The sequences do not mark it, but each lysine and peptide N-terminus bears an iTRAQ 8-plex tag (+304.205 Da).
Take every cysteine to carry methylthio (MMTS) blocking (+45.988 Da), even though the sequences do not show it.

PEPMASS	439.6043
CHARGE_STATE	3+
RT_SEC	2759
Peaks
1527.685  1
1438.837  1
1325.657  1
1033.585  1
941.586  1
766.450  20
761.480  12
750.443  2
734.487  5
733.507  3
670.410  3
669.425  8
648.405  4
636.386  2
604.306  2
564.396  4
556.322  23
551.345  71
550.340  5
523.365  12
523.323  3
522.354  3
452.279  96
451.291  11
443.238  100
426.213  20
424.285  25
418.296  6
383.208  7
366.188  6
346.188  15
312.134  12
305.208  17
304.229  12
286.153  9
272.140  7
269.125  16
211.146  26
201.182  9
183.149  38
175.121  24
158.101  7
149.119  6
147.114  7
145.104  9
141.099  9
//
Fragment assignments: y1 (175.121); y3 (346.188); y4 (443.238); y5 (556.322); y7 (766.450); b1 (452.279); b2 (551.345); b3 (648.405); b4 (761.480); y2-NH3 (272.140); y4-NH3 (426.213); a1 (424.285); a2 (523.365); int PL-CO (183.149); int PL (211.146); int PGN (269.125)
Leading candidate: FVPLLPGNR
Confidence: confident
Lower-ranked matches: none in contention
Theoretical neutral mass: 1315.7919 Da
Error: -0.6 ppm
Intensity explained: 75%
Backbone bonds with an ion: 7 of 8
Protein: DNA-dependent protein kinase catalytic subunit (PRKDC, P78527)
Residues: 1194-1202
Taxon: Homo sapiens

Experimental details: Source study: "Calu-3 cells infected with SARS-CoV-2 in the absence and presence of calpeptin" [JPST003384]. The sample is from Homo sapiens. The protein sample was treated with trypsin for digestion. MS instrument: TripleTOF 5600.